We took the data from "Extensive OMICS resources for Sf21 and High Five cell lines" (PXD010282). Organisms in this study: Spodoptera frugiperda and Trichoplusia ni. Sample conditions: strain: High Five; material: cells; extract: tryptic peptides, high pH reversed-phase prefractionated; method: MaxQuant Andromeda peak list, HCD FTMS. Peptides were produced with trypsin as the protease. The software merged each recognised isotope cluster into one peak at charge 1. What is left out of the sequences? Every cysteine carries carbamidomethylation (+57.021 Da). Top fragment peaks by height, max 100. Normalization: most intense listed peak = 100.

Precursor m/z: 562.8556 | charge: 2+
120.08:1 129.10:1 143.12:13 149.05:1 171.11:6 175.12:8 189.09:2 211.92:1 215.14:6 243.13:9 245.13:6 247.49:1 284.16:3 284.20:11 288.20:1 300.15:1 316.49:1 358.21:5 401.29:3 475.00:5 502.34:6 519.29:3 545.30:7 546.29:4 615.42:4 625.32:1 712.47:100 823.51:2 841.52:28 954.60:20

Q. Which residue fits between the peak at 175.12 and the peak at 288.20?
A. The difference is 113.08, which corresponds to leucine or isoleucine (L/I), residue mass 113.08.

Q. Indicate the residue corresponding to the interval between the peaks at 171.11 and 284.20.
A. gap=113.09; residue=leucine or isoleucine (L/I); residue mass=113.08

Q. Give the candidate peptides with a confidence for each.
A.
  GIIEPLTILR: confident

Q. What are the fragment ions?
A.
143.12,a2
171.11,b2
175.12,y1
215.14,int. LT
243.13,int. IE
284.20,b3
288.20,y2
401.29,y3
502.34,y4
615.42,y5
712.47,y6
823.51,y7-H2O
841.52,y7
954.60,y8

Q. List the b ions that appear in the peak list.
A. b2 and b3.

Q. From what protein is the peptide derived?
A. Protein TANC2 isoform X1 (LOC113505309, A0A7E5WT23, Trichoplusia ni), residues 657 to 666.

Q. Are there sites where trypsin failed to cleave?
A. None present.